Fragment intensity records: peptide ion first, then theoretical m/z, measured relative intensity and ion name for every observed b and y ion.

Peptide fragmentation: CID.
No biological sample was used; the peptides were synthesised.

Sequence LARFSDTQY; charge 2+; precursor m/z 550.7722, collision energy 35
182.081, 17 (y1)
310.140, 6 (y2)
341.230, 12 (b3)
396.206, 6 (b7 2+)
411.187, 5 (y3)
460.235, 100 (b8 2+)
488.298, 3 (b4)
494.230, 2 (y8 2+)
526.214, 3 (y4)
575.330, 5 (b5)
690.357, 14 (b6)
760.315, 6 (y6)
791.405, 15 (b7)
916.416, 3 (y7)
919.463, 52 (b8)

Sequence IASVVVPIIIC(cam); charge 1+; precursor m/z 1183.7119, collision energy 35
470.297, 2 (b5)
569.366, 6 (b6)
615.353, 100 (y5)
714.422, 16 (y6)
779.503, 7 (b8)
813.490, 6 (y7)
892.587, 33 (b9)
912.559, 3 (y8)
999.591, 3 (y9)
1005.671, 35 (b10)

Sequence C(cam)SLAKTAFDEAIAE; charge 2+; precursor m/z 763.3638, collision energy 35
219.098, 12 (y2)
332.182, 12 (y3)
361.154, 1 (b3)
403.219, 12 (y4)
432.191, 10 (b4)
440.223, 1 (b8 2+)
497.737, 3 (b9 2+)
532.261, 12 (y5)
547.772, 4 (y10 2+)
560.286, 16 (b5)
562.258, 12 (b10 2+)
583.290, 14 (y11 2+)
597.777, 79 (b11 2+)
639.832, 5 (y12 2+)
647.288, 34 (y6)
654.319, 58 (b12 2+)
661.334, 10 (b6)
683.348, 10 (y13 2+)
689.837, 75 (b13 2+)
732.371, 29 (b7)
794.357, 25 (y7)
865.394, 8 (y8)
879.439, 27 (b8)
966.441, 16 (y9)
994.466, 15 (b9)
1094.536, 11 (y10)
1123.509, 22 (b10)
1165.573, 5 (y11)
1194.546, 74 (b11)
1278.658, 3 (y12)
1307.630, 100 (b12)
1378.667, 3 (b13)

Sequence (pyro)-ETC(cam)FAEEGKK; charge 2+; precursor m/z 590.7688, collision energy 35
213.087, 3 (b2)
275.208, 14 (y2)
295.661, 1 (y5 2+)
331.179, 3 (y6 2+)
332.229, 19 (y3)
373.118, 49 (b3)
404.714, 5 (y7 2+)
461.272, 47 (y4)
484.729, 32 (y8 2+)
517.716, 8 (b9 2+)
520.186, 58 (b4)
535.253, 7 (y9 2+)
661.352, 100 (y6)
720.266, 12 (b6)
808.420, 55 (y7)
849.308, 4 (b7)
906.330, 10 (b8)
968.451, 3 (y8)
1034.425, 9 (b9)

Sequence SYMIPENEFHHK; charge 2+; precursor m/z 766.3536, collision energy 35
251.103, 9 (b2)
284.172, 2 (y2)
382.143, 23 (b3)
421.231, 1 (y3)
495.227, 7 (b4)
519.244, 13 (y8 2+)
568.299, 2 (y4)
575.786, 8 (y9 2+)
641.306, 7 (y10 2+)
693.301, 2 (b11 2+)
697.342, 1 (y5)
721.323, 2 (b6)
722.838, 2 (y11 2+)
811.385, 3 (y6)
940.427, 2 (y7)
1037.480, 100 (y8)
1150.564, 4 (y9)
1248.535, 5 (b10)
1281.604, 2 (y10)
1385.594, 1 (b11)

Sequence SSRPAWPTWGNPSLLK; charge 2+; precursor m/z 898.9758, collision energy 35
260.197, 2 (y2)
331.172, 17 (b3)
373.281, 6 (y3)
428.225, 2 (b4)
442.225, 5 (b8 2+)
460.313, 4 (y4)
499.262, 11 (b5)
508.282, 5 (y9 2+)
535.264, 4 (b9 2+)
556.809, 13 (y10 2+)
557.366, 43 (y5)
563.775, 5 (b10 2+)
620.797, 7 (b11 2+)
649.848, 4 (y11 2+)
669.323, 5 (b12 2+)
671.409, 8 (y6)
685.342, 95 (b6)
712.839, 17 (b13 2+)
728.430, 26 (y7)
769.381, 24 (b14 2+)
782.394, 9 (b7)
811.944, 25 (y14 2+)
825.923, 34 (b15 2+)
855.460, 32 (y15 2+)
883.442, 30 (b8)
914.509, 11 (y8)
1015.557, 5 (y9)
1069.521, 29 (b9)
1112.610, 95 (y10)
1126.543, 19 (b10)
1240.586, 100 (b11)
1298.689, 11 (y11)
1337.639, 3 (b12)
1369.726, 2 (y12)
1424.671, 11 (b13)
1466.779, 34 (y13)
1537.755, 43 (b14)
1622.880, 5 (y14)
1650.839, 25 (b15)

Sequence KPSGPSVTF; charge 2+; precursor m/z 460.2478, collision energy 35
166.086, 47 (y1)
226.155, 6 (b2)
267.134, 68 (y2)
313.187, 3 (b3)
366.202, 2 (y3)
370.208, 2 (b4)
377.708, 25 (b8 2+)
550.287, 2 (y5)
554.293, 5 (b6)
607.309, 3 (y6)
653.362, 94 (b7)
694.341, 5 (y7)
754.409, 100 (b8)

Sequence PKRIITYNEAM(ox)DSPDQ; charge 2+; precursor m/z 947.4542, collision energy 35
359.156, 15 (y3)
382.256, 3 (b3)
446.188, 18 (y4)
495.340, 3 (b4)
561.215, 1 (y5)
608.424, 14 (b5)
667.350, 1 (b11 2+)
708.250, 3 (y6)
709.472, 3 (b6)
724.864, 6 (b12 2+)
768.380, 11 (b13 2+)
779.288, 6 (y7)
816.906, 5 (b14 2+)
872.535, 13 (b7)
874.420, 100 (b15 2+)
898.928, 1 (y15 2+)
908.330, 2 (y8)
986.578, 8 (b8)
1022.373, 5 (y9)
1115.621, 16 (b9)
1185.436, 4 (y10)
1186.658, 13 (b10)
1286.484, 7 (y11)
1333.693, 7 (b11)
1448.720, 31 (b12)
1535.752, 15 (b13)
1668.753, 2 (y14)

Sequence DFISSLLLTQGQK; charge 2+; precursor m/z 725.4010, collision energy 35
263.103, 8 (b2)
332.193, 34 (y3)
376.187, 11 (b3)
460.251, 34 (y4)
463.219, 5 (b4)
561.299, 100 (y5)
594.353, 11 (y11 2+)
663.335, 24 (b6)
674.383, 66 (y6)
776.419, 50 (b7)
787.467, 55 (y7)
889.503, 74 (b8)
900.551, 16 (y8)
987.583, 18 (y9)
990.551, 39 (b9)
1074.615, 39 (y10)
1118.609, 26 (b10)
1175.631, 11 (b11)
1187.699, 3 (y11)
1303.689, 29 (b12)

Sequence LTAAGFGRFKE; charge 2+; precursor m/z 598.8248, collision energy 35
215.139, 6 (b2)
276.155, 7 (y2)
286.176, 6 (b3)
318.677, 1 (y5 2+)
357.213, 9 (b4)
387.716, 2 (b8 2+)
392.211, 3 (y6 2+)
414.235, 5 (b5)
420.722, 12 (y7 2+)
423.224, 5 (y3)
456.240, 29 (y8 2+)
461.251, 2 (b9 2+)
491.759, 100 (y9 2+)
525.298, 33 (b10 2+)
542.283, 58 (y10 2+)
561.303, 6 (b6)
579.325, 7 (y4)
618.325, 2 (b7)
636.346, 59 (y5)
774.426, 17 (b8)
783.415, 33 (y6)
840.436, 96 (y7)
911.473, 39 (y8)
921.494, 20 (b9)
982.510, 41 (y9)
1049.589, 8 (b10)
1083.558, 3 (y10)